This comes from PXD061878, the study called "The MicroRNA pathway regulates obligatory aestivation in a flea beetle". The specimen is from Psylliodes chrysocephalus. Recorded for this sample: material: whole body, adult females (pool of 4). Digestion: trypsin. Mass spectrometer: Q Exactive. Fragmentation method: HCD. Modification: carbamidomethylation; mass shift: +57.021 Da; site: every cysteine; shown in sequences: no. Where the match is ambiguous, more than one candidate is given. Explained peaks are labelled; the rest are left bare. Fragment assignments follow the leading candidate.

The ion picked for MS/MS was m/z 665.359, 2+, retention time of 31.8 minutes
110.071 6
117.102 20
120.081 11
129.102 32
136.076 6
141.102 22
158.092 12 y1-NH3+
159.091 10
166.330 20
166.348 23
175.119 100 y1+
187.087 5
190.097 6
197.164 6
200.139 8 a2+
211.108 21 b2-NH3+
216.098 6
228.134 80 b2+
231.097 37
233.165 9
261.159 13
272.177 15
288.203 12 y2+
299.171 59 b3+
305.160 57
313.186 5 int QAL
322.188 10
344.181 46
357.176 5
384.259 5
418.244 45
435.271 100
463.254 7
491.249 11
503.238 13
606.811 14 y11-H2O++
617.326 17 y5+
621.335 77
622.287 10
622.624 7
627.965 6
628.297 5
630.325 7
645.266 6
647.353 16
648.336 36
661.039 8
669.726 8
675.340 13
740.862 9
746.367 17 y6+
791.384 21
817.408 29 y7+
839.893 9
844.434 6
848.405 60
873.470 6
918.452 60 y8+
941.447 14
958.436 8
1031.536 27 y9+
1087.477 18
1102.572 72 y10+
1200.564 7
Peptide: VQALTAEAEEIR [highly likely, 90%]
Calculated mass: 1328.6936 Da | Explained intensity: 37% | Bond coverage: 8 of 11 | Observed mass: 1328.703 Da